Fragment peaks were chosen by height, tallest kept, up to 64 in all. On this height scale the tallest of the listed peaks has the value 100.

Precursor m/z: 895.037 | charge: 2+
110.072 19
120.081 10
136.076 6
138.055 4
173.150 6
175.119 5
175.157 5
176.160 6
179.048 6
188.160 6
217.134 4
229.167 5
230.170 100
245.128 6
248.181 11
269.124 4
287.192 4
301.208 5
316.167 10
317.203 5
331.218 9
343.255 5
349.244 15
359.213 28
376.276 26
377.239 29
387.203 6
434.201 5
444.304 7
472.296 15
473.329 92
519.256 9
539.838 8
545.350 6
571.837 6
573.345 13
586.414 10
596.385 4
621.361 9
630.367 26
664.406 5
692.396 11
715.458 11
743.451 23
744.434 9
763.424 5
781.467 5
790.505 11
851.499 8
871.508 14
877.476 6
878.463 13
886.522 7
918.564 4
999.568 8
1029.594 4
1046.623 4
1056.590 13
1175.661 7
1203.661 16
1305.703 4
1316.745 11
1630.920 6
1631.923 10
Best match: [TMT6plex]-ELTGIQQGFLPK[TMT6plex]
Confidence: 99%
Modified residues: a TMT 6/10/11-plex tag on the N-terminus and a TMT 6/10/11-plex tag on K12 | Calculated monoisotopic mass: 1788.0551 Da | Share of listed intensity explained: 63% | Protein's organism: Homo sapiens | Precursor neutral mass: 1788.059 Da
Fragment annotation: immonium F at 120.081 | intact tag at 230.170 | a_1 at 331.218 | b_1 at 359.213 | y_1 at 376.276 | a_2 at 444.304 | b_2 at 472.296 | y_2 at 473.329 | a_3 at 545.350 | y_8-NH3²⁺ at 571.837 | b_3 at 573.345 | y_3 at 586.414 | b_4 at 630.367 | a_5 at 715.458 | b_5 at 743.451 | y_5 at 790.505 | b_6 at 871.508 | prec-NH3²⁺ at 886.522 | y_6 at 918.564 | b_7 at 999.568 | y_7-NH3 at 1029.594 | y_7 at 1046.623 | b_8 at 1056.590 | a_9 at 1175.661 | b_9 at 1203.661 | b_10 at 1316.745

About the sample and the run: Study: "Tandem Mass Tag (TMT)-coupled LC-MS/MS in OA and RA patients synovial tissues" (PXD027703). The sample material stems from Homo sapiens. Sample conditions: run type: fraction series; material: synovial tissue; mixed groups: rheumatoid arthritis pools and osteoarthritis pools; extract: high pH reversed-phase peptide fraction. Peptides were produced with trypsin as the protease. Setup: Q Exactive, HCD.